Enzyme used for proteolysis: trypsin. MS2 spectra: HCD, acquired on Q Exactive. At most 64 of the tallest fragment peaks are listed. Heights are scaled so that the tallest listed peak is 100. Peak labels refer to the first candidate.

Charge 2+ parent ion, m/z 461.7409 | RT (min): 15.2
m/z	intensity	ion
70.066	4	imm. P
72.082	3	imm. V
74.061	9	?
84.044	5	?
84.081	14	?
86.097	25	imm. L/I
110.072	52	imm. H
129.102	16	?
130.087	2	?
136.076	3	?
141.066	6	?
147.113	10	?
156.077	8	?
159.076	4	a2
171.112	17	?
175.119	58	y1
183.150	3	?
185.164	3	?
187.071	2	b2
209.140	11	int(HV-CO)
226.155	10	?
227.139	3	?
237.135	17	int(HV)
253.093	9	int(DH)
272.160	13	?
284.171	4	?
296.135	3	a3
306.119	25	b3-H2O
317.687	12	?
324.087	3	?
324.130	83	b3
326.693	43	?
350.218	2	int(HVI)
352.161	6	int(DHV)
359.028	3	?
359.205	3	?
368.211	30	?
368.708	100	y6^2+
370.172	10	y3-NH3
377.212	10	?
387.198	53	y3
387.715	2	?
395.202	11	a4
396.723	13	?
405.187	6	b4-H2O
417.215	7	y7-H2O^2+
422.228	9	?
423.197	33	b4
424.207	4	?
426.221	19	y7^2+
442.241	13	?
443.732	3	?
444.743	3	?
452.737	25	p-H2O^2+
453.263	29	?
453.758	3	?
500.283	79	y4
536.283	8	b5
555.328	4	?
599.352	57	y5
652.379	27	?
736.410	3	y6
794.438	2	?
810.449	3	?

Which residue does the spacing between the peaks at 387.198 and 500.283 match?
Gap: 113.085 | Match: leucine or isoleucine (L/I) | Residue mass: 113.084

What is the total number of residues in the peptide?
It contains 8 residues.

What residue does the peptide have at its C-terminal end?
Arginine [R].

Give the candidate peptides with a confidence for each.
ADHVIPDR
Assignment confidence: secure
Other candidates: none in contention

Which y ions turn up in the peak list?
y1, y3, y4, y5, y6 and y7.

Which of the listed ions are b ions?
b2, b3, b4 and b5.

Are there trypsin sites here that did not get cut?
Missed cleavages: none.